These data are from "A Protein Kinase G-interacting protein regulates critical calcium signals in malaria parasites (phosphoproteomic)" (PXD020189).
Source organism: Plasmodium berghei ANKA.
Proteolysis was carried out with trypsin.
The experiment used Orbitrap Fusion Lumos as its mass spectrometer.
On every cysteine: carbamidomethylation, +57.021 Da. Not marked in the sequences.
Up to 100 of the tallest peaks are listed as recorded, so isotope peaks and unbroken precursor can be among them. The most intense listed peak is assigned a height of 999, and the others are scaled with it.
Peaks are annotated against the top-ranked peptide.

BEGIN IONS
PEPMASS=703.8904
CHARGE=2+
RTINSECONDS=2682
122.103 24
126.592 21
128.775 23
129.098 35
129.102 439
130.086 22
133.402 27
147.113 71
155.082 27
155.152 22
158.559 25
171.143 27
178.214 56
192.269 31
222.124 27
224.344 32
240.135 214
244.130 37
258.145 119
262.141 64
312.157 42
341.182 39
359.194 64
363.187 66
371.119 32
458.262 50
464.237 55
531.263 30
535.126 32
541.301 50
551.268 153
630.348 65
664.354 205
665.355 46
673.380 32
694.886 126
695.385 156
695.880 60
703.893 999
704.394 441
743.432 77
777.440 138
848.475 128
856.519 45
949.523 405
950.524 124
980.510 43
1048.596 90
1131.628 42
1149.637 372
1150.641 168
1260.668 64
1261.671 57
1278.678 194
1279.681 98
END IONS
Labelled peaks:
y1-H2O 129.102
y1-NH3 130.086
y1 147.113
b2-H2O 240.135
y2-H2O 244.130
b2 258.145
y2 262.141
b3-H2O 341.182
b3 359.194
y3 363.187
b4 458.262
y4 464.237
b5-H2O 541.301
y5 551.268
b6 630.348
y6 664.354
y6 isotope 665.355
p-H2O²⁺ 694.886
p-NH3²⁺ 695.385
p-NH3²⁺ isotope 695.880
p²⁺ 703.893
p²⁺ isotope 704.394
b7 743.432
y7 777.440
y8 848.475
b8 856.519
y9 949.523
y9 isotope 950.524
y10 1048.596
y11-H2O 1131.628
y11 1149.637
y11 isotope 1150.641
b12 1260.668
b12 isotope 1261.671
y12 1278.678
y12 isotope 1279.681
What it could be: {"KETVTAILSTTDK": "almost certain, 99%"}
Mods: none
Matched intensity: 90%
Cleavages seen: 12 of 12
Organism: Plasmodium berghei
Stretches of unproven order: none